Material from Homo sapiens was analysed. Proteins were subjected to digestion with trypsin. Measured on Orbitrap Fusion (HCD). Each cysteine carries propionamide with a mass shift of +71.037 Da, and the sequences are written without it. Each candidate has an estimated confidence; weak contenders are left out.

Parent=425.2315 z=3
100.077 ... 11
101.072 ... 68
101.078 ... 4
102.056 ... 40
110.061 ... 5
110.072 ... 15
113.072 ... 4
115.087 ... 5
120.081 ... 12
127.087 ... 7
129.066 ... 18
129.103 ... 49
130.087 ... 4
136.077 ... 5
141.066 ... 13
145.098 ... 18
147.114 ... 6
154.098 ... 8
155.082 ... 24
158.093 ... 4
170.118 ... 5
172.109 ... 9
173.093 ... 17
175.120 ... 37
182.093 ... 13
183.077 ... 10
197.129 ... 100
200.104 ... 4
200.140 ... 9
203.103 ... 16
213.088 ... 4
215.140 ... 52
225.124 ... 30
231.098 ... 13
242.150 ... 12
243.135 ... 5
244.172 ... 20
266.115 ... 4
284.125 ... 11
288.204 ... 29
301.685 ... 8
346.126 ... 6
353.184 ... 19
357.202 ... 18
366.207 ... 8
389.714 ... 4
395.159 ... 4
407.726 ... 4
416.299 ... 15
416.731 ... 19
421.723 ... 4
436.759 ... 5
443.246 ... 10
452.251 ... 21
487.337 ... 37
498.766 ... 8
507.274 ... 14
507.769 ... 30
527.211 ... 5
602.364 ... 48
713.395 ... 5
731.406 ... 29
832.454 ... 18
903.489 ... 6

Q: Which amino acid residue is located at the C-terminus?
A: R, that is, arginine.

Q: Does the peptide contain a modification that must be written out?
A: No.

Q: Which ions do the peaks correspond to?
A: y1 +R (175.120); y2 +L (288.204); y3 +K (416.299); y4 +A (487.337); y4^2 (244.172); y5 +D (602.364); y5^2 (301.685); y6 +E (731.406); y6^2 (366.207); y7 +T (832.454); y7^2 (416.731); y8 +A (903.489); y8^2 (452.251); b2 +EL (243.135); y1-NH3 (158.093); y3-NH3^2 (200.140); y6-H2O (713.395); y6-H2O^2 (357.202); y7-H2O^2 (407.726); y8-H2O^2 (443.246); y9-H2O^2 (507.274); y9-NH3^2 (507.769); b2-H2O (225.124); b3-H2O (353.184); a1 (102.056); a2 (215.140); internal-AT-CO (145.098); internal-AT-H2O (155.082); internal-QA-CO (172.109); internal-AT (173.093); internal-QA (200.104); internal-TE-CO (203.103); internal-TE-H2O (213.088); internal-TE (231.098); internal-LQ (242.150); internal-TED (346.126); immonium Q (101.072)

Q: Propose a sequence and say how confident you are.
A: ELQATEDAKLR
Probability: 99%

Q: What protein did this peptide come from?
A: Myosin-10 (MYH10, P35580), residues 1554 to 1564 (shared; other genes: 2).